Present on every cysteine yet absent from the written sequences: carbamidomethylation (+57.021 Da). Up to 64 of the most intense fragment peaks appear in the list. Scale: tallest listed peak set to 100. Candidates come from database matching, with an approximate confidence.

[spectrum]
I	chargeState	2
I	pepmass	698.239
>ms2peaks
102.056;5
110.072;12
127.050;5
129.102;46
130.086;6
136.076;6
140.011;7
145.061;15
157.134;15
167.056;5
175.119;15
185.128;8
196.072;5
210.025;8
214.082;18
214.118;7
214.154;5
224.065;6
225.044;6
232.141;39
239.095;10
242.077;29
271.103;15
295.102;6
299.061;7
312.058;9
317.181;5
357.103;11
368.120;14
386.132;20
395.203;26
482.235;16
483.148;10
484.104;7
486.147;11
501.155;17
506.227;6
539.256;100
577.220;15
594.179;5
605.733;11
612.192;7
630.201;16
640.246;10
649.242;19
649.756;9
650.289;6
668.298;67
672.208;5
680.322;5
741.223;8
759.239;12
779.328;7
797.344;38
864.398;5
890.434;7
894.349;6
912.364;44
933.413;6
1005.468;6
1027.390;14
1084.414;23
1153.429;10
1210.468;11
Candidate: SGS[Phospho]GDDEEGSYGR, very strong
Mods: phosphorylation on S3 | Molecular formula: C50H75N16O29P | Intensity explained: 66% | Cleavages seen: 11 of 12 | Protein: Uncharacterized protein At5g39570 (At5g39570, Q9FKA5) | Residues: 337-349 | Taxon: Arabidopsis thaliana | Neutral mass: 1394.463 Da | Stretches of unproven order: S1-G2
Peak assignments: 102.056 = imm(E); 127.050 = b2-H2O; 136.076 = imm(Y); 145.061 = b2; 175.119 = y1; 214.082 = b3-H3PO4; 232.141 = y2; 271.103 = b4-H3PO4; 312.058 = b3; 386.132 = b5-H3PO4; 395.203 = y3; 482.235 = y4; 484.104 = b5; 501.155 = b6-H3PO4; 539.256 = y5; 577.220 = y11-H3PO4++; 605.733 = y12-H3PO4++; 630.201 = b7-H3PO4; 649.242 = precursor-H3PO4++; 650.289 = y6-H2O; 668.298 = y6; 759.239 = b8-H3PO4; 779.328 = y7-H2O; 797.344 = y7; 894.349 = y8-H2O; 912.364 = y8; 1027.390 = y9; 1084.414 = y10; 1153.429 = y11-H3PO4; 1210.468 = y12-H3PO4

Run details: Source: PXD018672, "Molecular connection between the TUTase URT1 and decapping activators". The sample originates from Arabidopsis thaliana.